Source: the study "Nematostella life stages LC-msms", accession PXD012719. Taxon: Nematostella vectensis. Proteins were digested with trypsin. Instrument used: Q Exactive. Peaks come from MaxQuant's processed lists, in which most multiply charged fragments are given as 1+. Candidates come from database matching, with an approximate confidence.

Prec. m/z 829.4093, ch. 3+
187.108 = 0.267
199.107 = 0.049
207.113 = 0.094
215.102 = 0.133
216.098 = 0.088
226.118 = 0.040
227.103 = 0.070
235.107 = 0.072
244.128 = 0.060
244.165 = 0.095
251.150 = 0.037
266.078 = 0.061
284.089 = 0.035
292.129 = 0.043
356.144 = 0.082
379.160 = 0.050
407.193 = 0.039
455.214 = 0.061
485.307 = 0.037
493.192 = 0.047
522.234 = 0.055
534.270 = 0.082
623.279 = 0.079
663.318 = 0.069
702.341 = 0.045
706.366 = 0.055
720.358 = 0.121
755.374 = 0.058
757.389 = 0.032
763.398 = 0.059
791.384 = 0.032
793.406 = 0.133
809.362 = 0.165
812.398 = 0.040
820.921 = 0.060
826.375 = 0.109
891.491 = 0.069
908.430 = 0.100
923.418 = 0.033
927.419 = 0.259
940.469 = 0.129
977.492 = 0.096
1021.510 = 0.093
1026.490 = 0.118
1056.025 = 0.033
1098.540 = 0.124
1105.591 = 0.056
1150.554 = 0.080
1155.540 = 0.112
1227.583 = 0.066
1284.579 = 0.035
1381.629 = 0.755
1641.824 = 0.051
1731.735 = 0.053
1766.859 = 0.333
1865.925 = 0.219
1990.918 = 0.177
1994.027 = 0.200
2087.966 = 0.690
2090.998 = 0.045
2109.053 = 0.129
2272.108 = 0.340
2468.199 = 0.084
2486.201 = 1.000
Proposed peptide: DVYDKVGSLKPEEVTYENC(+57.02)LK [99%]
Modifications: carbamidomethylation on C19
Molecular formula: C109H172N26O38S
Theoretical neutral mass: 2485.2047 Da
Error: +0.6 ppm
Explained intensity: 61%
Bonds covered: 14 of 20
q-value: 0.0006
Taxon: Nematostella vectensis
Order taken from the database: D1-V2, G7-L9, N18-K21
Assigned peaks:
  187.108 a2
  199.107 PE-28 internal
  215.102 b2
  227.103 PE internal
  244.128 DK internal
  356.144 PEE internal
  407.193 YDK internal
  455.214 y7-18^2
  493.192 b4
  534.270 y4
  663.318 y5
  702.341 b6-18
  720.358 b6
  755.374 y12^2
  826.375 y6
  927.419 y7
  977.492 b9
  1026.490 y8
  1105.591 b10
  1155.540 y9
  1284.579 y10
  1381.629 y11
  1766.859 y15
  1865.925 y16
  1994.027 y17
  2109.053 y18
  2272.108 y19
  2486.201 p